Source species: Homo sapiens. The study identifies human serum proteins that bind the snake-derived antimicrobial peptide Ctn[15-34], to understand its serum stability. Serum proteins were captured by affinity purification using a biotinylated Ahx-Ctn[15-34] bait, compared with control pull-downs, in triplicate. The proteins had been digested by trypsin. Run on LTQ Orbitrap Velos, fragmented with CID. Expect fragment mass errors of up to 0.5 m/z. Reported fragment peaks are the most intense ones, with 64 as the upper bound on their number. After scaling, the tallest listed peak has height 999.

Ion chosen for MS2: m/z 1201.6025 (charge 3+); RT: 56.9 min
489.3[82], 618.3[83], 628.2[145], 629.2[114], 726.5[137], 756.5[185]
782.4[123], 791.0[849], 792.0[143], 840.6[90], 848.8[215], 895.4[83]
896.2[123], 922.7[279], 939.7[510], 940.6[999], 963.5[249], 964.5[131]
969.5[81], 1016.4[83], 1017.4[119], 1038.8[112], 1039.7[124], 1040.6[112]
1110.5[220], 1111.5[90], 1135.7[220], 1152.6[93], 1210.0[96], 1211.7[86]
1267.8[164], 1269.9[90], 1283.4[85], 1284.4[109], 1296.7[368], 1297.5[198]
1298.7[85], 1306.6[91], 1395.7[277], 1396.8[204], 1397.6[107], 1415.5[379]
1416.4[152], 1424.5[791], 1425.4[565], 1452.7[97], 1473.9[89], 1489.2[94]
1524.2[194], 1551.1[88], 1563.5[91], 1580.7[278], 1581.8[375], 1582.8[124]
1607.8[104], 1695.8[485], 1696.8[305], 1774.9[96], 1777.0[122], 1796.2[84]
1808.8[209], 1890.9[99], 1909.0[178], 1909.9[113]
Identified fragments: y4 489.3; b7 628.2; b8 756.5; y15(2+) 791.0; b16(2+) or y16(2+) 848.8; y17-18(2+) 896.2; y9 963.5; y9 isotope 964.5; y28(3+) 1016.4; y10 1110.5; y10 isotope 1111.5; y32(3+) 1135.7; y22(2+) 1210.0; b23(2+) 1211.7; y23(2+) 1283.4; y12 1296.7; y12 isotope 1297.5; y13 1395.7; y13 isotope 1396.8; y26(2+) 1424.5; y28(2+) 1524.2; y15 1580.7; y29(2+) 1581.8; b31(2+) 1607.8; y16 or b16 1695.8; b17-18 1777.0; y17 1808.8; y18-17 or b18-17 1890.9
Assignment: VVGGEDAKPGQFPWQVVLN(deam)GKVDAFC(cam)GGSIVNEK (more likely than not)
Observed mass: 3601.786 Da